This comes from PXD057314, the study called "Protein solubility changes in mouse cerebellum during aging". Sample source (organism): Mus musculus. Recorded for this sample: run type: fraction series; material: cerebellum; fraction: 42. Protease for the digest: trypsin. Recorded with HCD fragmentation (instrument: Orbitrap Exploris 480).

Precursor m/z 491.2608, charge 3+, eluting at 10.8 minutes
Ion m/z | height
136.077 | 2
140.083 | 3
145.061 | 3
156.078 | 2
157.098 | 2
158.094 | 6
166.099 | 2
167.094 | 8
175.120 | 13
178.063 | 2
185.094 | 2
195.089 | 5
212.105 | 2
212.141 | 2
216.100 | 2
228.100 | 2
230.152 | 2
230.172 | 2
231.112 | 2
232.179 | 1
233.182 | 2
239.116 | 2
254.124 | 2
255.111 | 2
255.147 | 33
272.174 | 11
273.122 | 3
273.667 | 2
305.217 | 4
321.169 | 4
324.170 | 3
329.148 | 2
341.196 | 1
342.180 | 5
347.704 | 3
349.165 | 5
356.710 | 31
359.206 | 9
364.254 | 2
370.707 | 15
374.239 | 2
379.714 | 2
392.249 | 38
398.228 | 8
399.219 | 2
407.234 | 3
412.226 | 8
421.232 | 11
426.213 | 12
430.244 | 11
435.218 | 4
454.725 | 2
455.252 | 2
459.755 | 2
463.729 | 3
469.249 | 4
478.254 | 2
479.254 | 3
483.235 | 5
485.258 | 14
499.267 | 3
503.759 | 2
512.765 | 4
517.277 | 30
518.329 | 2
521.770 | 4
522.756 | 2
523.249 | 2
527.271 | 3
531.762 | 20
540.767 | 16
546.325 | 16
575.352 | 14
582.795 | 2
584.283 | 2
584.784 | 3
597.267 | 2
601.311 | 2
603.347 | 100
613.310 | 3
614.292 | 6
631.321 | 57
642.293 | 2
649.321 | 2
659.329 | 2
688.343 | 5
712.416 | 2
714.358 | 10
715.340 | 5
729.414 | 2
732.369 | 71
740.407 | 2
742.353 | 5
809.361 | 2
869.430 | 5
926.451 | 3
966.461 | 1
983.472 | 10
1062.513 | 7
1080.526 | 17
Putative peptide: (tmtpro)-SPGGHTNSASPR - very high
Monoisotopic mass: 1470.7500 Da | Mass error: +7.2 ppm | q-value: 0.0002 | Protein's organism: Mus musculus
Fragment matches: 175.120 is y1 | 272.174 is y2 | 359.206 is y3 | 430.244 is y4 | 517.277 is y5 | 631.321 is y6 | 732.369 is y7 | 869.430 is y8 | 435.218 is y8^2+ | 926.451 is y9 | 463.729 is y9^2+ | 983.472 is y10 | 1080.526 is y11 | 540.767 is y11^2+ | 392.249 is b1 | 546.325 is b3 | 603.347 is b4 | 740.407 is b5 | 370.707 is b5^2+ | 421.232 is b6^2+ | 478.254 is b7^2+ | 521.770 is b8^2+ | 158.094 is y1-NH3 | 255.147 is y2-NH3 | 341.196 is y3-H2O | 342.180 is y3-NH3 | 499.267 is y5-H2O | 613.310 is y6-H2O | 614.292 is y6-NH3 | 714.358 is y7-H2O | 715.340 is y7-NH3 | 426.213 is y8-H2O^2+ | 454.725 is y9-H2O^2+ | 483.235 is y10-H2O^2+ | 1062.513 is y11-H2O | 531.762 is y11-H2O^2+ | 469.249 is b7-H2O^2+ | 512.765 is b8-H2O^2+ | 364.254 is a1 | 518.329 is a3 | 575.352 is a4 | 712.416 is a5 | 485.258 is prec-H2O^3+ | 157.098 is int(SP-CO) | 167.094 is int(GH-CO) | 185.094 is int(SP) | 195.089 is int(GH) | 212.105 is int(PGG) | 216.100 is int(TN) | 239.116 is int(HT) | 255.111 is int(NSA-H2O) | 273.122 is int(NSA) | 349.165 is int(PGGH) | 305.217 is intact tag